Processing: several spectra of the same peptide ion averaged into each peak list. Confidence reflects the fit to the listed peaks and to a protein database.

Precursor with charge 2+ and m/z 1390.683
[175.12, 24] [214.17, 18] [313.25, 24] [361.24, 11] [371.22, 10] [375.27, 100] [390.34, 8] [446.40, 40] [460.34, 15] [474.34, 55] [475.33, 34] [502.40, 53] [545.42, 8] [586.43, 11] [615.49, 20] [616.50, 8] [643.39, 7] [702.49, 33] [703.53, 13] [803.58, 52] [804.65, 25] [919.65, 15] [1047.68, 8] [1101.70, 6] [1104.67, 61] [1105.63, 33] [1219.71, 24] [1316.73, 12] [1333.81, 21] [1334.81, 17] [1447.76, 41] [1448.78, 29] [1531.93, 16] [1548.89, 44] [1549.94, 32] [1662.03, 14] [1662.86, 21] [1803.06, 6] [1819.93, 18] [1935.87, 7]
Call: FINVVEGSDGTLTNNDGEDTSILITR (near certain, 99%)
Elemental formula: C117H190N32O46
Cleavages seen: 13 of 25
Stretches of unproven order: F1-N3, V5-D9, G10-T11, E18-D19, T20-S21, L23-T25
Peak assignments:
mz,ion
175.12,y1
371.22,y3-H2O
375.27,b3
446.40,a4
474.34,b4
502.40,y4
545.42,a5
615.49,y5
616.50,y5 isotope
702.49,y6 or b6
803.58,y7
804.65,y7 isotope
1047.68,y9
1101.70,b11-H2O
1104.67,y10
1105.63,y10 isotope
1219.71,y11
1316.73,b13-NH3 or y12-NH3
1333.81,y12 or b13
1447.76,y13
1448.78,y13 isotope
1548.89,y14
1549.94,y14 isotope
1662.03,y15
1803.06,y17-NH3
1819.93,y17

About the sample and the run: Sample from Zea mays. Fragmentation by HCD. The fragment scans are low resolution (about ±0.5 m/z).